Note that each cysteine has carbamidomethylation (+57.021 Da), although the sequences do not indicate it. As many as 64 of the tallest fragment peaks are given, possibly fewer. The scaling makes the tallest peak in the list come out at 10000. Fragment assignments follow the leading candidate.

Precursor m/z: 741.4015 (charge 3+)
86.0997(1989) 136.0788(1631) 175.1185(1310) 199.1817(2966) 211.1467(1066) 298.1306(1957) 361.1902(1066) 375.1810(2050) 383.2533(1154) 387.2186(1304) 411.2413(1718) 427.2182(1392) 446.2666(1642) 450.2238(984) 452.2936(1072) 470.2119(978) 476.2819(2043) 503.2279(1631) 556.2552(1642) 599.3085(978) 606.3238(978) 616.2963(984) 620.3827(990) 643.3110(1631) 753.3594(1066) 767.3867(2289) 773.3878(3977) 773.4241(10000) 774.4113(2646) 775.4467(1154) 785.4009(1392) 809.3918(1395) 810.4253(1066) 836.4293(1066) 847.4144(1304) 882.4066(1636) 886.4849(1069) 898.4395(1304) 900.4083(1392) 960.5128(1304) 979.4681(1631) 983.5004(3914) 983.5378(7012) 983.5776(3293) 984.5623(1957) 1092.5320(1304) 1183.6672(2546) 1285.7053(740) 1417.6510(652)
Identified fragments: 773.4241 [y7], 983.5378 [y9], 199.1817 [a2], 1183.6672 [y11], 476.2819 [y4], 427.2182 [int PSIE], 175.1185 [y1], 387.2186 [y7^2+], 886.4849 [y8]
Hits:
1. LLPSIEEAWSLPIPAELTSR (prob. 0.90)
Monoisotopic mass: 2221.1994 Da | Precursor error: -7.5 ppm | Backbone bonds with an ion: 6 of 19 | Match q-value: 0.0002 | Measured neutral mass: 2221.183 Da | Residues the ladder does not order: L1-W9, S10-L11, P14-E16, L17-S19

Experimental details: The sample originates from Homo sapiens. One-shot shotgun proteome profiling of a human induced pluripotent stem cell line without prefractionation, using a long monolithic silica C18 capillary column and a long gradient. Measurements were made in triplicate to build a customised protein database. Recorded for this sample: strain: 201B7 induced pluripotent stem cell line (passage 32); material: cell lysate tryptic digest. For digestion, trypsin was used. Instrument: TripleTOF 5600.